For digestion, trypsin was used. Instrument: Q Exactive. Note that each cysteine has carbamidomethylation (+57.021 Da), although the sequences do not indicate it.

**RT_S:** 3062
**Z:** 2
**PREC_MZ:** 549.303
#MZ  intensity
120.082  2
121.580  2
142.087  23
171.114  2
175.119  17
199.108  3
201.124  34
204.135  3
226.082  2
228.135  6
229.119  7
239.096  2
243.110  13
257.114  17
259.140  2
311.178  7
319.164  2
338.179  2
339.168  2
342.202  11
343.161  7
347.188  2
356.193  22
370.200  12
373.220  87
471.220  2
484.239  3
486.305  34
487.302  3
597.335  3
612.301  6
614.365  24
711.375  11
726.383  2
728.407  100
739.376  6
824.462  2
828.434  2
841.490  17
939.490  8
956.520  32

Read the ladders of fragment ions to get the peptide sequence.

Precursor (2+) at m/z 549.303: neutral mass 1096.591 Da.

y ions, from the C-terminus, starting at water plus a proton (19.018):
y1 175.119: +156.101 = R
y3 373.220: +198.101 = a gap that could be P + T
y4 486.305: +113.085 = L/I
y5 614.365: +128.060 = Q
y6 728.407: +114.042 = N
y7 841.490: +113.083 = L/I
y8 956.520: +115.030 = D
How far from the last y ion to MH+? 141.08 = V with the terminal +42.01

b series (read from the N-terminus; start 1.007, a proton):
b1 142.087: +141.080 = V with the terminal +42.01
b2 257.114: +115.027 = D
b3 370.200: +113.086 = L/I
b4 484.239: +114.039 = N
b5 612.301: +128.062 = Q

What the steps support is [+42.0106]-VDLNQL[gap 198.101]R; they leave the rest open. Leu and Ile weigh the same, so both are written L.

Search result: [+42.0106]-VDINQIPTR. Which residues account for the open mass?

The gap of 198.101 is PT, calculated 198.100.
The peptide's calculated mass is 1096.588 Da.

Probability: 99%
Assigned peaks: y6+ = 728.407, y3+ = 373.220, y4+ = 486.305, y8+ = 956.520, y5+ = 614.365, b1+ = 142.087, y3-NH3+ = 356.193, y1+ = 175.119, b2+ = 257.114, y7+ = 841.490, internal NQ = 243.110, b3+ = 370.200, y6-NH3+ = 711.375, a3+ = 342.202, y8-NH3+ = 939.490, internal DIN = 343.161, a2+ = 229.119, internal IN = 228.135, b5+ = 612.301, b4+ = 484.239, internal PT = 199.108, y5-NH3+ = 597.335, internal DINQ = 471.220, internal PT-CO = 171.114, y2-NH3+ = 259.140, y7-NH3+ = 824.462